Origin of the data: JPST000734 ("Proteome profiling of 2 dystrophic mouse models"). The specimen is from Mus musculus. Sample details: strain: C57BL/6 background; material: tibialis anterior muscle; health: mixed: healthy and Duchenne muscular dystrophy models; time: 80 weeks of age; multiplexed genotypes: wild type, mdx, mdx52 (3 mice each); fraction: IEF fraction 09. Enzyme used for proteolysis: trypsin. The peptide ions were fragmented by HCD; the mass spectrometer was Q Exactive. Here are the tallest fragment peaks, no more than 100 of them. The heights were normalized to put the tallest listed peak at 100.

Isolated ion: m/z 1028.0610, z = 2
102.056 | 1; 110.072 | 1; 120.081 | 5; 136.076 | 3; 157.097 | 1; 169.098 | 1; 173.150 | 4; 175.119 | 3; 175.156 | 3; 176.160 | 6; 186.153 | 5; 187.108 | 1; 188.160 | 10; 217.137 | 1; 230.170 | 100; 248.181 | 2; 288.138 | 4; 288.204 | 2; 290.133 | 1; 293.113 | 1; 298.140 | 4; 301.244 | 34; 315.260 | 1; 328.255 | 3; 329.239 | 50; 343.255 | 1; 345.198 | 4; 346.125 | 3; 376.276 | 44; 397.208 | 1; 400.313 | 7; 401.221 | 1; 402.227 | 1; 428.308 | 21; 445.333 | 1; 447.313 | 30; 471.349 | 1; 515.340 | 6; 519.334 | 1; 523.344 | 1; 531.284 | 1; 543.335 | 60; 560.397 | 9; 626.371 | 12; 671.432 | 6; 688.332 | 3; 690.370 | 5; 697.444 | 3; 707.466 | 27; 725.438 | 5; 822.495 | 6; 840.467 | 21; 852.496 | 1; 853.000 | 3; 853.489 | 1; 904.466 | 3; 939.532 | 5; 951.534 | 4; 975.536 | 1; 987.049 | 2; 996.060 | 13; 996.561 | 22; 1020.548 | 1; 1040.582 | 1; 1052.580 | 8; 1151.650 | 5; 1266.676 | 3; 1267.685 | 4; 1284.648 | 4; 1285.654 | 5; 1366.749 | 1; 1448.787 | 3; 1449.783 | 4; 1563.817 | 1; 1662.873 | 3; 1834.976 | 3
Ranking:
#1 [+229.1629]-VVDM[+15.9949]VDVTEDFLAK[+229.1629] (confidence 99%)
Mods: a TMT 6/10/11-plex tag on the N-terminus, oxidation on M4 and a TMT 6/10/11-plex tag on K14; Elemental formula: C86[13C]8H153N17[15N]2O29S; Precursor error: +3.1 ppm; Source protein: N-terminal Xaa-Pro-Lys N-methyltransferase 1 (Ntmt1, Q8R2U4); Protein positions: 86-99; Organism: Mus musculus; Neutral mass: 2054.107 Da
Annotation:
| m/z | ion |
|---|---|
| 376.276 | y_1 +K[+229.1629] |
| 447.313 | y_2 +A |
| 560.397 | y_3 +L |
| 707.466 | y_4 +F |
| 822.495 | y_5 +D |
| 951.534 | y_6 +E |
| 1052.580 | y_7 +T |
| 1151.650 | y_8 +V |
| 1266.676 | y_9 +D |
| 329.239 | b_1 +[+229.1629]-V |
| 428.308 | b_2 +V |
| 543.335 | b_3 +D |
| 690.370 | b_4 +M[+15.9949] |
| 904.466 | b_6 +VD |
| 1448.787 | y_11-CH4SO |
| 1563.817 | y_12-CH4SO |
| 1662.873 | y_13-CH4SO |
| 626.371 | b_4-CH4SO |
| 725.438 | b_5-CH4SO |
| 840.467 | b_6-CH4SO |
| 939.532 | b_7-CH4SO |
| 1040.582 | b_8-CH4SO |
| 1284.648 | b_10-CH4SO |
| 301.244 | a_1 |
| 400.313 | a_2 |
| 515.340 | a_3 |
| 996.060 | parent-CH4SO++ |
| 346.125 | TED internal |
| 102.056 | imm E |
| 120.081 | imm F |
| 230.170 | intact tag |
| 996.561 | parent-CH4SO++ isotope |
| 1267.685 | y_9 isotope |
| 1285.654 | b_10-CH4SO isotope |
| 1449.783 | y_11-CH4SO isotope |